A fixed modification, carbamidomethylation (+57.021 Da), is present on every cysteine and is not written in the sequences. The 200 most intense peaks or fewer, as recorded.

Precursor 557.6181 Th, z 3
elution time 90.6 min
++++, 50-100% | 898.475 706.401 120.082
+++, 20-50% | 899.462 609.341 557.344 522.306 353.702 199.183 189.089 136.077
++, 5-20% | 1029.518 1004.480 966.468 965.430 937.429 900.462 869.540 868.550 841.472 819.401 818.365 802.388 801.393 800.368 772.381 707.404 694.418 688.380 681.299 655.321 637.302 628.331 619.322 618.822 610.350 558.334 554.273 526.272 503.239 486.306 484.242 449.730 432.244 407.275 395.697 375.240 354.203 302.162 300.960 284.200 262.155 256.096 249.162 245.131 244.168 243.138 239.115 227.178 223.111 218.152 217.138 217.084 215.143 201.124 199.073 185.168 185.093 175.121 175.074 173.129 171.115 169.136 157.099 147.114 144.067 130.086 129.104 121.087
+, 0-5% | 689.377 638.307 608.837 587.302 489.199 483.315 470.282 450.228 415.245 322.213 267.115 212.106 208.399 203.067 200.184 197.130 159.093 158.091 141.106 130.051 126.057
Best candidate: DSTLHTYFPSFLSR [very strong]
Molecular formula: C77H111N19O23; Calculated monoisotopic mass: 1669.8100 Da; Share of listed intensity explained: 42%; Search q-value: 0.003; Source protein: Transmembrane protein 214 (TMEM214, Q6NUQ4); Protein's organism: Homo sapiens; Measured neutral mass: 1669.832 Da
Annotation: 120.082 imm(F), 121.087 imm(F) 13C, 136.077 imm(Y), 158.091 y1-NH3, 175.074 a2, 175.121 y1, 203.067 b2, 245.131 y2-NH3, 262.155 y2, 353.702 y6^2, 354.203 y6^2 13C, 375.240 y3, 522.306 y4, 554.273 b5, 609.341 y5, 618.822 y10-H2O^2, 619.322 y10-NH3^2, 637.302 b6-H2O, 638.307 b6-H2O 13C, 655.321 b6, 688.380 y6-H2O, 689.377 y6-H2O 13C, 706.401 y6, 707.404 y6 13C, 800.368 b7-H2O, 818.365 b7, 965.430 b8

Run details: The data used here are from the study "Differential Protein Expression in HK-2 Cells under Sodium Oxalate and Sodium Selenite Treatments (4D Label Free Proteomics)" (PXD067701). Origin (species): Homo sapiens. Sample details: strain: HK-2; material: cells. Digestion was done with trypsin. Acquisition details: instrument Q Exactive, fragmentation HCD.